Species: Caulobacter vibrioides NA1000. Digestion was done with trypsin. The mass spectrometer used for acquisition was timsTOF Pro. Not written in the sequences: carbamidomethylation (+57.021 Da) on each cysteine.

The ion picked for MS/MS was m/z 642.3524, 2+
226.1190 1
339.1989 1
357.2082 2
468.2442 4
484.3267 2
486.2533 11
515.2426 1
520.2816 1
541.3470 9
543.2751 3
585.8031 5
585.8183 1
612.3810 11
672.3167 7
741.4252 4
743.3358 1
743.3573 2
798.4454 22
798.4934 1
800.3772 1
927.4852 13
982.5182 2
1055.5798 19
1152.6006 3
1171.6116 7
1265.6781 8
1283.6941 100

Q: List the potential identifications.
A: LDKEGEAGPIVR (very high)

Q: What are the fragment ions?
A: 484.3267 = y4, 541.3470 = y5 +G, 612.3810 = y6 +A, 741.4252 = y7 +E, 798.4454 = y8 +G, 927.4852 = y9 +E, 1055.5798 = y10 +K, 585.8031 = y11++ +D, 357.2082 = b3 +LDK, 486.2533 = b4 +E, 543.2751 = b5 +G, 672.3167 = b6 +E, 743.3573 = b7 +A, 800.3772 = b8 +G, 1152.6006 = y11-H2O, 339.1989 = b3-H2O, 468.2442 = b4-H2O, 1283.6941 = precursor, 226.1190 = internal-AGP

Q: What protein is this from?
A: Acetyl ornithine aminotransferase (CCNA_03233, A0A0H3CBV1), residues 399 to 410.